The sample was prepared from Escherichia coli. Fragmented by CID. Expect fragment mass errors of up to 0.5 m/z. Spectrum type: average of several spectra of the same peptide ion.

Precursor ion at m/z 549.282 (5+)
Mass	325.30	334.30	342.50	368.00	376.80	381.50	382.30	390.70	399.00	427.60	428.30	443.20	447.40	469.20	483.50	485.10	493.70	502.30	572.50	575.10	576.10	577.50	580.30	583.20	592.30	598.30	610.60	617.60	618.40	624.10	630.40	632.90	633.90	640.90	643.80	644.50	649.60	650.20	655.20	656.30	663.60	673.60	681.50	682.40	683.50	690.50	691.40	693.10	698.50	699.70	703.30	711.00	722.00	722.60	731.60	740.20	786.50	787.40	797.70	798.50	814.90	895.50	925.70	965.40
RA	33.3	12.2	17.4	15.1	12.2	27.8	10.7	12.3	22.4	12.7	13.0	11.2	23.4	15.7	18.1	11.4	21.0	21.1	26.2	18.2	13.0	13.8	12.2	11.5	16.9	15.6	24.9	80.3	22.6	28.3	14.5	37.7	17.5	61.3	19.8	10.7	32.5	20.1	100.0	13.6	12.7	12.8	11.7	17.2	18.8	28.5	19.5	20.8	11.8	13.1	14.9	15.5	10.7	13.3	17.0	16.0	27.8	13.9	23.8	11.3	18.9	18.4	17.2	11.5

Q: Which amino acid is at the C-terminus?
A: Arginine, symbol R.

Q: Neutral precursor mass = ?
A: Computed: 2741.374 Da. Method: (m/z − 1.00728) × 5.

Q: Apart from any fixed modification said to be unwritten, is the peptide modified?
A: No, there is none to report.

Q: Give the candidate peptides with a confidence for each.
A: GRGGDHSILGAQDVVHFAELHGLNSR
ID confidence: 0.99
Runners-up: nothing close

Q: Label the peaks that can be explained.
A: 655.20 (y18+++) | 617.60 (y17+++) | 640.90 (y11++) | 632.90 (b13++) | 797.70 (y14++) | 447.40 (b9++) | 683.50 (y6) | 682.40 (b14++) | 925.70 (y17++ or y8) | 740.20 (y13++) | 580.30 (b6) | 334.30 (b7++) | 443.20 (b5)

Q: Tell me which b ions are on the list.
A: b5, b6, b7, b9, b13 and b14.

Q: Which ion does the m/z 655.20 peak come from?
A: The peak at m/z 655.20 is y18+++: the last 18 residues (LGAQDVVHFAELHGLNSR), charge 3+.